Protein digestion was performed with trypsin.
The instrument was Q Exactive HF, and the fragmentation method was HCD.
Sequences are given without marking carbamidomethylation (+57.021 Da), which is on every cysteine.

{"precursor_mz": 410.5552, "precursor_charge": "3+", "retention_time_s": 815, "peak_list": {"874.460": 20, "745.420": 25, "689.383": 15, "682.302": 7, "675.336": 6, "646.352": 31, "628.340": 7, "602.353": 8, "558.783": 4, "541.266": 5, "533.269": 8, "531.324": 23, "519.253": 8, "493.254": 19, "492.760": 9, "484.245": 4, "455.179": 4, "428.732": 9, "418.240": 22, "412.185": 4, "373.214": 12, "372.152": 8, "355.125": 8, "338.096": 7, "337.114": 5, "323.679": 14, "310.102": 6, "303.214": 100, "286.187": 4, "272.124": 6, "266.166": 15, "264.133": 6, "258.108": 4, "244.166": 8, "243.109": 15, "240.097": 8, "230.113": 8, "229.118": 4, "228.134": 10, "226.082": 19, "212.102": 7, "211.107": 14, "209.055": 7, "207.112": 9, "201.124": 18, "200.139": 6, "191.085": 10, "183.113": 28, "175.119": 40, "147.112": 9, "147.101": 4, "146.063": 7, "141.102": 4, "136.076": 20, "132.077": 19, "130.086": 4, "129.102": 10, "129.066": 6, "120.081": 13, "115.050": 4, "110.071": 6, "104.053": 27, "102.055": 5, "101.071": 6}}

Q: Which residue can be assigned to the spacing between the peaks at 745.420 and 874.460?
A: That is a gap of 129.040, so it matches glutamate (E) (residue mass 129.043).

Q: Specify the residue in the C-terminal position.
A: The residue is arginine (R).

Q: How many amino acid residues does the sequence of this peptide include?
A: Peptide length = 10 residues.

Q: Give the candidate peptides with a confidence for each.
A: LNQEVDLDKR
Confidence in the match: 99%

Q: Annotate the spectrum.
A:
m/z 175.119: y_1+
m/z 303.214: y_2+
m/z 418.240: y_3+
m/z 531.324: y_4+
m/z 266.166: y_4++
m/z 646.352: y_5+
m/z 323.679: y_5++
m/z 745.420: y_6+
m/z 373.214: y_6++
m/z 874.460: y_7+
m/z 558.783: y_9++
m/z 228.134: b_2+
m/z 286.187: y_2-NH3+
m/z 628.340: y_5-H2O+
m/z 428.732: y_7-H2O++
m/z 492.760: y_8-H2O++
m/z 493.254: y_8-NH3++
m/z 211.107: b_2-NH3+
m/z 682.302: b_6-NH3+
m/z 200.139: a_2+
m/z 201.124: int(EV-CO)
m/z 229.118: int(EV)
m/z 230.113: int(QE-CO)
m/z 240.097: int(QE-H2O)
m/z 243.109: int(NQ)
m/z 258.108: int(QE)
m/z 372.152: int(NQE)
m/z 101.071: immonium Q
m/z 102.055: immonium E

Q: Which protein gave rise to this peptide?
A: Dynein beta chain, flagellar outer arm (ODA4, Q39565), residues 3787 to 3796 (other genes whose proteins hold it: 1).